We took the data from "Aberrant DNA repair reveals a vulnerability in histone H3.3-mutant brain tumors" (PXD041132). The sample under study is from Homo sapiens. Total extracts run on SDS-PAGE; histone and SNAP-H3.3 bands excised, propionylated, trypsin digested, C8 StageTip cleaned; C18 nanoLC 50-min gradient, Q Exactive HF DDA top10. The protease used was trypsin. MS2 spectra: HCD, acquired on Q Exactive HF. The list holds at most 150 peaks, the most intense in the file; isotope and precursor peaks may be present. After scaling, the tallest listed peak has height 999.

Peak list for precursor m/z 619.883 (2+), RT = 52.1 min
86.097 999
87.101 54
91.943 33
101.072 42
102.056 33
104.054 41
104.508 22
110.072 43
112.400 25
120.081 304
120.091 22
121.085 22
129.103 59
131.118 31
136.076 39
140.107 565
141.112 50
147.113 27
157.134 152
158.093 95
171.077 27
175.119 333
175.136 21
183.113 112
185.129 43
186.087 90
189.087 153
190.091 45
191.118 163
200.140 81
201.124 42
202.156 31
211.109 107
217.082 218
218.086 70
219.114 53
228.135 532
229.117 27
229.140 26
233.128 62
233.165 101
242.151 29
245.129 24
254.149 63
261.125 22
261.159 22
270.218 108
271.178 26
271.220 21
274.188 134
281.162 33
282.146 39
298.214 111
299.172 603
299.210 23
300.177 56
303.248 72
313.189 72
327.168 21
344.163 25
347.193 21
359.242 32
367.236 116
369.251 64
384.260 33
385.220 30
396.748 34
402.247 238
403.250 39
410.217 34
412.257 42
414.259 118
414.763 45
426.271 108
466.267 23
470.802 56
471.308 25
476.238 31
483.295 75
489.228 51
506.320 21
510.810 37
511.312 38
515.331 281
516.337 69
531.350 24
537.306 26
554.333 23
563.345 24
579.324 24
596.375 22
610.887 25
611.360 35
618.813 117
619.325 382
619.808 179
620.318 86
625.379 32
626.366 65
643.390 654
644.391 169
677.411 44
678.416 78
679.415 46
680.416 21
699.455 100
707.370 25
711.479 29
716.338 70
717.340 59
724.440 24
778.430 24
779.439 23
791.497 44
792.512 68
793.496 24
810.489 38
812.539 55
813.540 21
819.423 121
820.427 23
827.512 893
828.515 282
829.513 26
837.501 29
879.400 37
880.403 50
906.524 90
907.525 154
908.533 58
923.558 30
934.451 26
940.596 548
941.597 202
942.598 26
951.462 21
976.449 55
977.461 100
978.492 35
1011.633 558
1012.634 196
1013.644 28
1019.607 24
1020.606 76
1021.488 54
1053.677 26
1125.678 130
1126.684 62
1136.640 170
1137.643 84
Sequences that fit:
* INALK(+56.03)QLQVR, 90%
Mods: propionylation on K5
Intensity explained: 60%
Cleavages seen: 9 of 9
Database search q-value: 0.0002
Protein's organism: Homo sapiens
Precursor neutral mass: 1237.751 Da
Residues whose order the peaks leave open: none
Fragment annotation: y1+ (175.119), y2+ (274.188), y3+ (402.247), y4+ (515.331), y5+ (643.390), y6+ (827.512), y6++ (414.259), y7+ (940.596), y7++ (470.802), y8+ (1011.633), y8++ (506.320), y9+ (1125.678), y9++ (563.345), b2+ (228.135), b3+ (299.172), b4+ (412.257), b5+ (596.375), b6+ (724.440), b8++ (483.295), y1-NH3+ (158.093), y3-NH3+ (385.220), y5-NH3+ (626.366), y6-NH3+ (810.489), b2-NH3+ (211.109), b3-H2O+ (281.162), b3-NH3+ (282.146), a2+ (200.140), a3+ (271.178), a4+ (384.260), int AL-CO (157.134), int AL (185.129), int NA (186.087), int QL (242.151), int LK(+56.03)-CO (270.218), int LK(+56.03) (298.214), int K(+56.03)Q (313.189), int ALK(+56.03) (369.251), int LK(+56.03)Q (426.271), int K(+56.03)QLQ (554.333), immonium L/I (86.097), immonium Q (101.072), immonium L/I isotope (87.101), b2+ isotope (229.140), int LK(+56.03)-CO isotope (271.220), b3+ isotope (300.177), y3+ isotope (403.250), y6++ isotope (414.763), y7++ isotope (471.308), y4+ isotope (516.337), y5+ isotope (644.391), y6+ isotope (828.515), y6+ 2nd isotope (829.513), y7+ isotope (941.597), y7+ 2nd isotope (942.598), y8+ isotope (1012.634), y8+ 2nd isotope (1013.644), y9+ isotope (1126.684)